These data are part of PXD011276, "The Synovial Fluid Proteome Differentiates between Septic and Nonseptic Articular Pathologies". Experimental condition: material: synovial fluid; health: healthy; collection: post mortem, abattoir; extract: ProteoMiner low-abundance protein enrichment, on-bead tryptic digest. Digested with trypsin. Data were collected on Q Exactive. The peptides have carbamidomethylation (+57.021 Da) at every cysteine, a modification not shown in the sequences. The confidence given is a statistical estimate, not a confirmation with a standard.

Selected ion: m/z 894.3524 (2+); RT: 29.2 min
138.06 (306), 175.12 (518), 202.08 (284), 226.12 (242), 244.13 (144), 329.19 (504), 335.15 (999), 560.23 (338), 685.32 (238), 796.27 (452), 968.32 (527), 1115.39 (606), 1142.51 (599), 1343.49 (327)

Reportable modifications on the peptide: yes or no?
Yes - deamidation on N13.

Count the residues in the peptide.
Length: 15 residues.

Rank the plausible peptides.
NSDKDIFGDACDN[Deamidated]CR (99%)

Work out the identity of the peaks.
175.12 is y1; 335.15 is y2; 796.27 is y6; 968.32 is y8; 1115.39 is y9; 1343.49 is y11; 202.08 is b2; 560.23 is b5; 244.13 is internal DK

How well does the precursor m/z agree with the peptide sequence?
Theoretical m/z = 894.3516, thus error = +0.9 ppm.

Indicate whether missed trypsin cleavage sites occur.
1 missed: after K4.

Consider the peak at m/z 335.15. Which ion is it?
That's y2 at m/z 335.15, in other words the last 2 residues (CR), charge 1+.

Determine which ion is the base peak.
m/z 335.15: y2, the last 2 residues (CR), charge 1+.